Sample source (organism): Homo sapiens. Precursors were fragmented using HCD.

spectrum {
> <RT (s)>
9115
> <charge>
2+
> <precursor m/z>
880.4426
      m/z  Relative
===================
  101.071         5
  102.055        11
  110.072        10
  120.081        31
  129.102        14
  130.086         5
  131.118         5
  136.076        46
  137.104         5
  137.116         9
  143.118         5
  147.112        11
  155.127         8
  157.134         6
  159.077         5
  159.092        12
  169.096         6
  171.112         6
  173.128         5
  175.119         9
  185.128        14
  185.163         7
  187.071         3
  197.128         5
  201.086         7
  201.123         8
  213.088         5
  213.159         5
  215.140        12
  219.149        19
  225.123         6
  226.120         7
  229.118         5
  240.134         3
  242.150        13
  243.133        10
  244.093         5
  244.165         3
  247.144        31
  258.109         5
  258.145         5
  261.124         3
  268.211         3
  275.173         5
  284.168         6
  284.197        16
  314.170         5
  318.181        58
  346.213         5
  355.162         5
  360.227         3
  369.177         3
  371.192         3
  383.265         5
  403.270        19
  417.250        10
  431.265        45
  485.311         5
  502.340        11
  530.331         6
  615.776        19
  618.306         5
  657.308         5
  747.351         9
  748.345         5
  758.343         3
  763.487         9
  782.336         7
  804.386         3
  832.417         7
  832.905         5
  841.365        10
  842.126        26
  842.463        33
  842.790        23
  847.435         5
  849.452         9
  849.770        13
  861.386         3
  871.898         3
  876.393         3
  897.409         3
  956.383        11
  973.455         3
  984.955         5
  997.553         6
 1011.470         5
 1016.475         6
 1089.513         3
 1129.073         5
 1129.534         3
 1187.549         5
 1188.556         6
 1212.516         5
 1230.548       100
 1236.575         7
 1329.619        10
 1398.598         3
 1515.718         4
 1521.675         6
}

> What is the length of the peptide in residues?
15 residues long.

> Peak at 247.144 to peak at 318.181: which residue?
That is a gap of 71.037, so it matches alanine (A) (residue mass 71.037).

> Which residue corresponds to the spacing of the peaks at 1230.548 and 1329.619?
That is a gap of 99.071, so it matches valine (V) (residue mass 99.068).

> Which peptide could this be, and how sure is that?
- FVALVPQEEELDDQK	99%

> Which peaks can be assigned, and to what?
y10 1230.548
b3 318.181
b4 431.265
b2 247.144
imm. F 120.081
a2 219.149
y10++ 615.776
a4 403.270
int VAL 284.197
y1-H2O 129.102
y1 147.112
imm. E 102.055
a5 502.340
y11 1329.619
y6 747.351
b5 530.331
int VALV 383.265
y2-NH3 258.145
y5 618.306
imm. Q 101.071
int PQE 355.162
y1-NH3 130.086
y2 275.173
y7 876.393